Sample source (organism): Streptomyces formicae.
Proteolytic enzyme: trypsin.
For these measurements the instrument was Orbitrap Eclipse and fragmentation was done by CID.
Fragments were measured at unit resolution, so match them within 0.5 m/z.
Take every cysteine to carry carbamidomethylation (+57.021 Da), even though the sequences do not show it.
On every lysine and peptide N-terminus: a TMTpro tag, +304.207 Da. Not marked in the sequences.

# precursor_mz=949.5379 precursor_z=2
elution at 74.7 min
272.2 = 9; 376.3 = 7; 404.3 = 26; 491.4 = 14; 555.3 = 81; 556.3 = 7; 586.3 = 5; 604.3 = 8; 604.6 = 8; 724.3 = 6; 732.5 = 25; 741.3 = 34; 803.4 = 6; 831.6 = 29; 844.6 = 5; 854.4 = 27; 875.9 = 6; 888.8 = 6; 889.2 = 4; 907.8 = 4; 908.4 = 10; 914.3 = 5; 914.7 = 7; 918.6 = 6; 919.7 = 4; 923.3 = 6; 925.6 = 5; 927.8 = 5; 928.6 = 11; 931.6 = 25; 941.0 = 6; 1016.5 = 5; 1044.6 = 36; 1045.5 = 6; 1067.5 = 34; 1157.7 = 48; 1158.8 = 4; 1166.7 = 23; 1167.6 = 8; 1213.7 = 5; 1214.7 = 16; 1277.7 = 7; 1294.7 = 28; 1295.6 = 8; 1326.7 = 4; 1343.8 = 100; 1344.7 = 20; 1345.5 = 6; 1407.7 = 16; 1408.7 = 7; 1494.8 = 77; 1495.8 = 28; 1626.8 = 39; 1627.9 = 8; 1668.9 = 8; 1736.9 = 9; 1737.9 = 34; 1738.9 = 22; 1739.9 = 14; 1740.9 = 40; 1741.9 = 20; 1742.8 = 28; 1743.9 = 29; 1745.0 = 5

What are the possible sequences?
{"VSLQVNVIGEPGEPR": 0.99}

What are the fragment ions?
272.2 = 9 y2; 376.3 = 7 a1; 404.3 = 26 b1; 491.4 = 14 b2; 555.3 = 81 y5; 556.3 = 7 y5 isotope; 586.3 = 5 b3-H2O; 604.3 = 8 b3; 604.6 = 8 unknown; 724.3 = 6 y7-NH3; 732.5 = 25 b4; 741.3 = 34 y7; 803.4 = 6 a5; 831.6 = 29 b5; 844.6 = 5 unknown; 854.4 = 27 y8; 875.9 = 6 unknown; 888.8 = 6 unknown; 889.2 = 4 unknown; 907.8 = 4 unknown; 908.4 = 10 unknown; 914.3 = 5 unknown; 914.7 = 7 unknown; 918.6 = 6 unknown; 919.7 = 4 unknown; 923.3 = 6 unknown; 925.6 = 5 unknown; 927.8 = 5 unknown; 928.6 = 11 b6-NH3; 931.6 = 25 unknown; 941.0 = 6 unknown; 1016.5 = 5 unknown; 1044.6 = 36 b7; 1045.5 = 6 b7 isotope; 1067.5 = 34 y10; 1157.7 = 48 b8; 1158.8 = 4 b8 isotope; 1166.7 = 23 y11; 1167.6 = 8 y11 isotope; 1213.7 = 5 unknown; 1214.7 = 16 b9; 1277.7 = 7 y12-NH3; 1294.7 = 28 y12; 1295.6 = 8 y12 isotope; 1326.7 = 4 b10-NH3; 1343.8 = 100 b10; 1344.7 = 20 b10 isotope; 1345.5 = 6 unknown; 1407.7 = 16 y13; 1408.7 = 7 y13 isotope; 1494.8 = 77 y14; 1495.8 = 28 y14 isotope; 1626.8 = 39 b13; 1627.9 = 8 b13 isotope; 1668.9 = 8 unknown; 1736.9 = 9 unknown; 1737.9 = 34 unknown; 1738.9 = 22 unknown; 1739.9 = 14 unknown; 1740.9 = 40 unknown; 1741.9 = 20 unknown; 1742.8 = 28 unknown; 1743.9 = 29 unknown; 1745.0 = 5 unknown

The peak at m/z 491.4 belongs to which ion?
The identity of the m/z 491.4 peak is b2: the first 2 residues (VS), charge 1+.

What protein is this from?
Thiamine-binding protein domain-containing protein (KY5_6540, A0A291QJ18), residues 71 to 85.